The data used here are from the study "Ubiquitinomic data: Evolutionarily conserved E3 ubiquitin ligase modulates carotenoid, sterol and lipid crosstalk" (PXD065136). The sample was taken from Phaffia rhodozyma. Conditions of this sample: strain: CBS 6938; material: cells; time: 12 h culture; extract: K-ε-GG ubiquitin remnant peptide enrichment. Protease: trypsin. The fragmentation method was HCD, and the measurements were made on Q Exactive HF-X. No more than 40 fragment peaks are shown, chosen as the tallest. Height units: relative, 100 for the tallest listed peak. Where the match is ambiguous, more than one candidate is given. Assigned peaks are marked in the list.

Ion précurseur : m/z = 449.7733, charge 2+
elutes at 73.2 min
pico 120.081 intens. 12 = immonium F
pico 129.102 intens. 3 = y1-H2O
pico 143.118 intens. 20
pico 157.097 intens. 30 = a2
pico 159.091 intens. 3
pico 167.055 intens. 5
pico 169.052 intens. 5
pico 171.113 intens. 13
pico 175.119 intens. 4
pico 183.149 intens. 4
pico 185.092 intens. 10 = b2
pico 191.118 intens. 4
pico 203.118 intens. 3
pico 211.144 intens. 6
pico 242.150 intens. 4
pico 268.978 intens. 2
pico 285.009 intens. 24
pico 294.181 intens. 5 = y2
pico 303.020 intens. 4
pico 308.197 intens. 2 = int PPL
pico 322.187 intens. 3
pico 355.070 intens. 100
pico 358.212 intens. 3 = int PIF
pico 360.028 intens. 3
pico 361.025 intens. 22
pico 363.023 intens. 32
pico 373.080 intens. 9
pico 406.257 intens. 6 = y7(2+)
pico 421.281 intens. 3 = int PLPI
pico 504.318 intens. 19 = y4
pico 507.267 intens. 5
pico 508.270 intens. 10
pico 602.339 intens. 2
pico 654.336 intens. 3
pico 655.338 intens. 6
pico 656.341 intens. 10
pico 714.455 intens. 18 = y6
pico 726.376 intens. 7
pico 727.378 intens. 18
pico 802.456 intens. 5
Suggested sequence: SPPLPIFK - near certain
Calculated mass: 897.5324 Da
Precursor mass error: -0.4 ppm
Intensity explained: 25%
Protein match: Ribosomal protein S7 (A0A0F7SL29)
Location: 127-134
Neutral mass: 897.532 Da
Order taken from the database: P3-L4, P5-I6, F7-K8